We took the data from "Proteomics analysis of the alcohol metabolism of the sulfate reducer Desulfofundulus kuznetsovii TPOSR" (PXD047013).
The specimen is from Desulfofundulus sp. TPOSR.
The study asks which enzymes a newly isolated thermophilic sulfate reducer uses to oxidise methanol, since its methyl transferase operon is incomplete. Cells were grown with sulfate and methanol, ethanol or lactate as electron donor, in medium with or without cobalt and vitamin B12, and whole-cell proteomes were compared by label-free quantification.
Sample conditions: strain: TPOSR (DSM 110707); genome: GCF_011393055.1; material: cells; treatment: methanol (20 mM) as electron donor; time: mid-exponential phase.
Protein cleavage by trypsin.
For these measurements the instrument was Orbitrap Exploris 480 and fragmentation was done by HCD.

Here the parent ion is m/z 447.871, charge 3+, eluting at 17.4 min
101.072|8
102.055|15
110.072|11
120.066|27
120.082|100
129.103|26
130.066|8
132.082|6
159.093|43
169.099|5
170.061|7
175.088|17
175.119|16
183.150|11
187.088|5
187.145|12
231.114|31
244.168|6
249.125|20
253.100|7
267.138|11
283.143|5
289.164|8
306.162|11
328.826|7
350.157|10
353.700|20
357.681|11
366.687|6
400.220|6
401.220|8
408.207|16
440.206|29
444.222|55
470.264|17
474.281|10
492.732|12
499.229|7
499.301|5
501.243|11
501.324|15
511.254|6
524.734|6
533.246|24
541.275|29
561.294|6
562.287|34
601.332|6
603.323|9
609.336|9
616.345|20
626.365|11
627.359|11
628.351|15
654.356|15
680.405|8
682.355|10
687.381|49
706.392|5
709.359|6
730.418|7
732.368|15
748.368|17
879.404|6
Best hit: EFWM(ox)EEGKNR (secure)
PTMs: oxidation on M4
Elemental formula: C58H84N16O19S
Cleavages seen: 7 of 9
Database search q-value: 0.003
Cleavage: one end was not made by the enzyme
Assignments:
101.072|8 ?
102.055|15 a1
110.072|11 ?
120.066|27 ?
120.082|100 imm. F
129.103|26 ?
130.066|8 ?
132.082|6 ?
159.093|43 imm. W
169.099|5 ?
170.061|7 ?
175.088|17 ?
175.119|16 y1
183.150|11 ?
187.088|5 ?
187.145|12 ?
231.114|31 ?
244.168|6 ?
249.125|20 a2
253.100|7 ?
267.138|11 ?
283.143|5 ?
289.164|8 y2
306.162|11 ?
328.826|7 ?
350.157|10 ?
353.700|20 ?
357.681|11 y6-18^2
366.687|6 y6^2
400.220|6 ?
401.220|8 ?
408.207|16 y7-64^2
440.206|29 y7^2
444.222|55 ?
470.264|17 ?
474.281|10 y4
492.732|12 ?
499.229|7 ?
499.301|5 ?
501.243|11 y8-64^2
501.324|15 ?
511.254|6 ?
524.734|6 y8-17^2
533.246|24 y8^2
541.275|29 ?
561.294|6 ?
562.287|34 ?
601.332|6 ?
603.323|9 y5
609.336|9 ?
616.345|20 ?
626.365|11 ?
627.359|11 ?
628.351|15 ?
654.356|15 ?
680.405|8 ?
682.355|10 ?
687.381|49 ?
706.392|5 ?
709.359|6 ?
730.418|7 ?
732.368|15 y6
748.368|17 ?
879.404|6 y7